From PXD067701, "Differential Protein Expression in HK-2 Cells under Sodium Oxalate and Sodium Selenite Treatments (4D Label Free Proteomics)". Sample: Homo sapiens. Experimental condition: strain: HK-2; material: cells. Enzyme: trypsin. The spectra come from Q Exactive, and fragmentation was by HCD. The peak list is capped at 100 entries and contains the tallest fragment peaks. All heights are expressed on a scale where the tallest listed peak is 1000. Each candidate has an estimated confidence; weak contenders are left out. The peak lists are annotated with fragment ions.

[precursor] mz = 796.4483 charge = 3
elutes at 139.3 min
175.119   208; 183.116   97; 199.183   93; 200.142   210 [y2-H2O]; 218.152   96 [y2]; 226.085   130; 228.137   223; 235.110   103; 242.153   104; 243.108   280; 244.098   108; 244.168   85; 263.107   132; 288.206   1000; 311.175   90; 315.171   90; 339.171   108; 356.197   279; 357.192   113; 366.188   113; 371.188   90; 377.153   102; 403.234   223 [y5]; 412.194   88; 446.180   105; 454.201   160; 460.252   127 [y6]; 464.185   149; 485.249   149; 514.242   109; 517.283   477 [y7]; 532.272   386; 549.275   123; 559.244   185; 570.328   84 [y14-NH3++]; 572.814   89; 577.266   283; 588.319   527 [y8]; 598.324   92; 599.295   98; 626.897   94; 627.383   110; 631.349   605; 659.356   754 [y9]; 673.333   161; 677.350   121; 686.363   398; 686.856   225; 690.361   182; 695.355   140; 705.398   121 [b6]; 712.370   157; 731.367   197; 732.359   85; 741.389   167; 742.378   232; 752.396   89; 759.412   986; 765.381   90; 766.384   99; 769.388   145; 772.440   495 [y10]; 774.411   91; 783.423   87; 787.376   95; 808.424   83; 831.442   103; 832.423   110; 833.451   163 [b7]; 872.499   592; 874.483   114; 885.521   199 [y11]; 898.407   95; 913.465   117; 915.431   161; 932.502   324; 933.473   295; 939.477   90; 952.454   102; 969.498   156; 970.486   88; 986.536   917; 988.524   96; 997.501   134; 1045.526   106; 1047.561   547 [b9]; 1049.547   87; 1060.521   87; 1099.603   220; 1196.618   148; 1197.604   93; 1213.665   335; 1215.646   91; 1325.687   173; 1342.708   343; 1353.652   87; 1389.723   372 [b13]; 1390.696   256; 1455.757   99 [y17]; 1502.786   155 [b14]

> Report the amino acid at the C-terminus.
K (lysine).

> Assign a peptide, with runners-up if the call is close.
- FPLYALQVDPSTGLLIAAGGGGAAK | high

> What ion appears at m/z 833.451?
The peak at m/z 833.451 belongs to b7, i.e. the first 7 residues (FPLYALQ), charge 1+.

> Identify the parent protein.
Guanine nucleotide-exchange factor SEC12 (PREB, Q9HCU5), residues 14 to 38.